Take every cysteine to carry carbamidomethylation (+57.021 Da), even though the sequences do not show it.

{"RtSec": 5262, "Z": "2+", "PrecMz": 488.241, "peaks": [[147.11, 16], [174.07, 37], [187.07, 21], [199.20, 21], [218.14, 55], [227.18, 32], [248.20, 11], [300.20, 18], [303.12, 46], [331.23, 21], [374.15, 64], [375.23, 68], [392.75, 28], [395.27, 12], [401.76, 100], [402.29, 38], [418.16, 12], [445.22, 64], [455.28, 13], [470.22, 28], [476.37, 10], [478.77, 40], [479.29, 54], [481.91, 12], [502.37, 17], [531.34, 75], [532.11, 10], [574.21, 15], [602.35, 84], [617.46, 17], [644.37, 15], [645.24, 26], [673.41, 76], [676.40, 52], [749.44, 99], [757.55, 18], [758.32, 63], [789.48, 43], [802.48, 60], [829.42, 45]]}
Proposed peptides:
1. [+42.0106]-MEAAEALAK (prob. 0.99)
Elemental formula: C41H70N10O15S; Backbone bonds with an ion: 8 of 8; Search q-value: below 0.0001; Protein's organism: Prymnesium parvum; Order not fixed by the main ion series: none
Fragment ions: y1 (147.11) | b1 (174.07) | y2 (218.14) | b2 (303.12) | y3 (331.23) | b3 (374.15) | y8-H2O^2 (392.75) | y8^2 (401.76) | y4 (402.29) | b4 (445.22) | precursor-H2O^2 (479.29) | y5 (531.34) | b5 (574.21) | y6 (602.35) | b6 (645.24) | y7 (673.41) | b7 (758.32) | y8 (802.48) | b8 (829.42)

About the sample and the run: organism=Prymnesium parvum. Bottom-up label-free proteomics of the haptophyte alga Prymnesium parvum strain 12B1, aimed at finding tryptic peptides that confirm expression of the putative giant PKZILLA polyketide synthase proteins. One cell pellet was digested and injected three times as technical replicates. Recorded for this sample: strain: 12B1; material: lyophilized cell pellet; extract: tryptic peptides (urea/SDS lysate). The sample was digested using trypsin. Spectra were acquired by CID fragmentation; the instrument was Orbitrap Fusion. Fragment tolerance: 0.5 m/z.